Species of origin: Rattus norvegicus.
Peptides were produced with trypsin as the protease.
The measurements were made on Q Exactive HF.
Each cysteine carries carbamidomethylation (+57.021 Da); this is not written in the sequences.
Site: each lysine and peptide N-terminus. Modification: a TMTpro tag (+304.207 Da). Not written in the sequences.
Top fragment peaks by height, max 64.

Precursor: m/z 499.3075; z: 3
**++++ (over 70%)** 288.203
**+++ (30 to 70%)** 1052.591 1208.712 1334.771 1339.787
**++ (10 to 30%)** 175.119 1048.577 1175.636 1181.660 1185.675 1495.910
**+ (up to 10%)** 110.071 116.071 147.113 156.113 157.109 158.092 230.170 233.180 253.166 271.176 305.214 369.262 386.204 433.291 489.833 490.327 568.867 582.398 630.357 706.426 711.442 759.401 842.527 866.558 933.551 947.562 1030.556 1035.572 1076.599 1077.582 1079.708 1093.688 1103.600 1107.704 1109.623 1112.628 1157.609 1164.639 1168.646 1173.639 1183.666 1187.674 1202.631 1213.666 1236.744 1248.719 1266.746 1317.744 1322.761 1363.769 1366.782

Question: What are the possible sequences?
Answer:
1) KELNDIR, probability 99%

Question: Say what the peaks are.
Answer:
  157.109 y1-H2O
  158.092 y1-NH3
  175.119 y1
  271.176 y2-NH3
  288.203 y2
  305.214 whole tag
  369.262 b1^2+
  386.204 y3-NH3
  490.327 b3^2+
  630.357 y5
  759.401 y6
  866.558 b2
  1093.688 b4
  1208.712 b5
  1495.910 parent

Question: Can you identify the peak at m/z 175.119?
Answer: The peak at m/z 175.119 comes from y1, that is, the last residue (R), charge 1+.

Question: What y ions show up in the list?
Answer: y1, y2, y5 and y6.

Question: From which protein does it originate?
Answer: Serine/threonine-protein kinase OSR1 (Oxsr1, A0A8I5ZNK2), residues 446 to 452; the same sequence is also encoded elsewhere (other genes: 1).

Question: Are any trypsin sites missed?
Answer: 1, located after K1.